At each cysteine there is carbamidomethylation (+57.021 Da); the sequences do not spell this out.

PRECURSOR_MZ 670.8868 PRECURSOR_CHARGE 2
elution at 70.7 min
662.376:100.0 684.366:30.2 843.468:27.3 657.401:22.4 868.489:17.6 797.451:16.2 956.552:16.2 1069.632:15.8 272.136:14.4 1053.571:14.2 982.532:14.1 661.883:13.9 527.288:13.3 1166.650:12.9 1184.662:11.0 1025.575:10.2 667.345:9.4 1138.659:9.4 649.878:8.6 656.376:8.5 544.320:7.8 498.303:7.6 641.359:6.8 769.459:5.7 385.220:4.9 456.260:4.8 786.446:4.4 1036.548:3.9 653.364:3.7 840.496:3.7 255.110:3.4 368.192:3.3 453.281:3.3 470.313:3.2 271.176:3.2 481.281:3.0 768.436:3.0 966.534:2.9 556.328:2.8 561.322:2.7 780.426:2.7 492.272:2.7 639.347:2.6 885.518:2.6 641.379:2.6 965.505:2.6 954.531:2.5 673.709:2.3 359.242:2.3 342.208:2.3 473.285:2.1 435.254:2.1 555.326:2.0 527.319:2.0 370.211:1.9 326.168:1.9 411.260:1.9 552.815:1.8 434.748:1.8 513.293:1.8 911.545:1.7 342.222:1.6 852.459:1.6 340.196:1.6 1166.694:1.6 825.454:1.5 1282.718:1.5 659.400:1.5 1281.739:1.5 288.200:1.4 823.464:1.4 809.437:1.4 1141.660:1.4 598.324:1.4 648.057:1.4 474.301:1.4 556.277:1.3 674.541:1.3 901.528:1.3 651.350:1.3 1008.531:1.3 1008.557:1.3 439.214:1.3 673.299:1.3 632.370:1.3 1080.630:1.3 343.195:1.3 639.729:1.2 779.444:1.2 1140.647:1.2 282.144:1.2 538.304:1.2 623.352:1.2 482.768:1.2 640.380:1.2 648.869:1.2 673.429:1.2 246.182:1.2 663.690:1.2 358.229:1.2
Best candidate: not identified
Neutral mass: 1339.759 Da

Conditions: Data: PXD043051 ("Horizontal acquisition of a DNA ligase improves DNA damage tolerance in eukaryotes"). The analysed material came from Adineta vaga. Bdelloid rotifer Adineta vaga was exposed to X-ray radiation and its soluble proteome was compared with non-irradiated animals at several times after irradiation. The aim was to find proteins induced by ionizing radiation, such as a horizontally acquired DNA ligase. Conditions of this sample: material: whole animal soluble protein extract. Proteins were digested with trypsin. The spectra were recorded on timsTOF Pro.